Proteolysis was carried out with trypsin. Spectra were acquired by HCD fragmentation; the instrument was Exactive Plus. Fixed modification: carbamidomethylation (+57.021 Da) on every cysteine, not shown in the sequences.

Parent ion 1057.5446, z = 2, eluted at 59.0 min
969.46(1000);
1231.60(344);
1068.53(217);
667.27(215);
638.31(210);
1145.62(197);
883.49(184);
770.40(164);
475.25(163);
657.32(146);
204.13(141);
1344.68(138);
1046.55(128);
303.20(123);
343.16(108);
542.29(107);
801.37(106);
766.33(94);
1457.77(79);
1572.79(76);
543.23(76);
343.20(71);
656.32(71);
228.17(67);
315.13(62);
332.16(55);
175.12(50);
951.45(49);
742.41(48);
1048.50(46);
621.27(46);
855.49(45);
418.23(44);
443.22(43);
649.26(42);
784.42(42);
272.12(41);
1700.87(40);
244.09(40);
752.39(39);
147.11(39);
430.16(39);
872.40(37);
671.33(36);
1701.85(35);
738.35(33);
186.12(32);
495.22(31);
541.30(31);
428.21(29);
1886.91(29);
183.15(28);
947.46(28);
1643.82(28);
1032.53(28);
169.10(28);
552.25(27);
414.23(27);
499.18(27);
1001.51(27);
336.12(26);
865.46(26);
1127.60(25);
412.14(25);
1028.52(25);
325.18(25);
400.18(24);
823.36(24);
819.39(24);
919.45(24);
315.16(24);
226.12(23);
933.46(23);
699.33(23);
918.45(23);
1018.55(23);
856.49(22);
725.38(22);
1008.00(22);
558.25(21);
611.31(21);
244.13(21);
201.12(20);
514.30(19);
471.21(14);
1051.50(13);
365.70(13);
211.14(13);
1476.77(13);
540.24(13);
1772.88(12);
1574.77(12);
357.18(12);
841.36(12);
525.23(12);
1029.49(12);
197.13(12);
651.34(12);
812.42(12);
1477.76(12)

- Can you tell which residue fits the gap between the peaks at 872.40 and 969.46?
  They sit 97.06 apart, and that matches proline (P) (residue mass 97.05).

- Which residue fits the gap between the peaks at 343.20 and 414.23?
  The gap is 71.03, which matches alanine (A), residue mass 71.04.

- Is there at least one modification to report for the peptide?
  None to report.

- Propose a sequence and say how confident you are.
  VKDAGADLIYVPAYYGDVGK (99%)

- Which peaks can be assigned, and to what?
  * 969.46 = y9
* 1231.60 = y11
* 1068.53 = y10
* 667.27 = internal-PAYYGD
* 638.31 = y6
* 1145.62 = b11
* 883.49 = b9
* 770.40 = b8
* 475.25 = y5
* 657.32 = b7
* 204.13 = y2
* 1344.68 = y12
* 1046.55 = b10
* 303.20 = y3
* 542.29 = b6
* 801.37 = y7
* 1457.77 = y13
* 1572.79 = y14
* 343.20 = b3
* 228.17 = b2
* 315.13 = internal-DAGA
* 332.16 = internal-PAY
* 951.45 = y9-H2O
* 742.41 = a8
* 855.49 = a9
* 418.23 = y4
* 272.12 = internal-GDV
* 244.09 = internal-DAG
* 752.39 = b8-H2O
* 147.11 = y1
* 872.40 = y8
* 186.12 = y2-H2O
* 495.22 = internal-PAYY
* 1886.91 = y18
* 947.46 = b18-NH3²⁺
* 1643.82 = y15
* 169.10 = internal-PA
* 414.23 = b4
* 499.18 = internal-YYGD
* 336.12 = internal-YGD
* 1127.60 = b11-H2O
* 325.18 = b3-H2O
* 315.16 = internal-KDA
* 1018.55 = a10
* 1008.00 = y19²⁺
* 244.13 = internal-KD
* 1051.50 = y10-NH3
* 211.14 = b2-NH3
* 1476.77 = b14
* 357.18 = internal-GADL
* 197.13 = internal-VP